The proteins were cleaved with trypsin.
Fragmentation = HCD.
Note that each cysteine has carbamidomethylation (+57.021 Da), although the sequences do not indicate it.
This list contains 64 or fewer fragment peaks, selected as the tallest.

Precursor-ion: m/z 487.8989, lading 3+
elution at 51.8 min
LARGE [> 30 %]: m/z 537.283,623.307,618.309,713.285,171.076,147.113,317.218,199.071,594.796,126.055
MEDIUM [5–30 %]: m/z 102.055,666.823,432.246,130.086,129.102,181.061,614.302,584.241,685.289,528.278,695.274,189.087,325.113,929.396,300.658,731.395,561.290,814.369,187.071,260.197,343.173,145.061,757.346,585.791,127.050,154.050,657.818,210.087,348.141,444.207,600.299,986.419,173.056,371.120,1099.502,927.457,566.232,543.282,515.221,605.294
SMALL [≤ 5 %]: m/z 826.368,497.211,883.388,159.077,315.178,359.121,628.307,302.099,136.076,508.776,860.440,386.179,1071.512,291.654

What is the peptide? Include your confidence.
ESGN[Deamidated]GRELGEDGLK (0.99)

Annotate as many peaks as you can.
147.11 y1 | 260.20 y2 | 317.22 y3 | 432.25 y4 | 561.29 y5 | 618.31 y6 | 731.40 y7 | 860.44 y8 | 508.78 y9++ | 537.28 y10++ | 594.80 y11++ | 623.31 y12++ | 666.82 y13++ | 129.10 y1-H2O | 130.09 y1-NH3 | 543.28 y5-H2O | 600.30 y6-H2O | 528.28 y10-H2O++ | 585.79 y11-H2O++ | 614.30 y12-H2O++ | 657.82 y13-H2O++ | 199.07 b2-H2O | 371.12 b4-H2O | 584.24 b6-H2O | 713.29 b7-H2O | 826.37 b8-H2O | 883.39 b9-H2O | 102.06 a1 | 189.09 a2 | 127.05 internal-SG-H2O | 145.06 internal-SG | 159.08 internal-GE-CO | 173.06 internal-GN[Deamidated] | 187.07 internal-GE | 302.10 internal-GED | 343.17 internal-GRE | 359.12 internal-GEDG | 386.18 internal-GN[Deamidated]GR

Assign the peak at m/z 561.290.
m/z 561.290 is assigned as y5, that is, the last 5 residues (EDGLK), charge 1+.